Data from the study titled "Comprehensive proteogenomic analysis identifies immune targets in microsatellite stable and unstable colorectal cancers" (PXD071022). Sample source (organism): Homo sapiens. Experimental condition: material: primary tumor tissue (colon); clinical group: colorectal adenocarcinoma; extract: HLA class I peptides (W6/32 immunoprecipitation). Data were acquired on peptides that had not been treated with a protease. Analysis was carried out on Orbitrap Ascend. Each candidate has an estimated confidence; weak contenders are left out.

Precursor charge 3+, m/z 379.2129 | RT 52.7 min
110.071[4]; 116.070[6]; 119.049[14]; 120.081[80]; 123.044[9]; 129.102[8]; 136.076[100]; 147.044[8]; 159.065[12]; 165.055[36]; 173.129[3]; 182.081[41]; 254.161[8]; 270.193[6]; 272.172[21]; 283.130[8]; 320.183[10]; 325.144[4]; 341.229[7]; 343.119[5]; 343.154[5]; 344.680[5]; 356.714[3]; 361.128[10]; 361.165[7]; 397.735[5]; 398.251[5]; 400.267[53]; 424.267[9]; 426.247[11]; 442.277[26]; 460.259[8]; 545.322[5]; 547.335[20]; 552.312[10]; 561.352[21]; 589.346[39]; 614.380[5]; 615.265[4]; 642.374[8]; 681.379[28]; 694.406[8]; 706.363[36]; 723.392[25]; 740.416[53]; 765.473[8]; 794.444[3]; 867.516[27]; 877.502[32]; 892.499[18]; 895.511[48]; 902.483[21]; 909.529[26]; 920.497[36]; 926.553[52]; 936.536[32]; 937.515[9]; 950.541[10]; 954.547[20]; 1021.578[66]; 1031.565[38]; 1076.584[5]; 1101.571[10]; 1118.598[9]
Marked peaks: y1 182.081 | y2 283.130 | y4 552.312 | y6 794.444 | y7 950.541 | y8 1021.578 | b6 740.416 | b8 954.547 | b6-NH3 723.392 | b8-H2O 936.536 | b8-NH3 937.515 | a8 926.553 | immonium Y 136.076
Sequences that fit:
1. NARELRITY, probability 0.99
Calculated monoisotopic mass: 1134.6146 Da | Precursor error: +2.0 ppm | Explained intensity: 34% | Backbone bonds with an ion: 7 of 8 | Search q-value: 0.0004 | Protein match: Olfactomedin-4 (OLFM4, Q6UX06) | Observed mass: 1134.617 Da
Probably co-isolated: RLATFFPRK, charge 3, m/z 379.23; its peaks: b2 270.193 | b3 341.229 | y3 400.267 | b4 442.277 | y4 547.335 | b5 589.346 | y5 694.406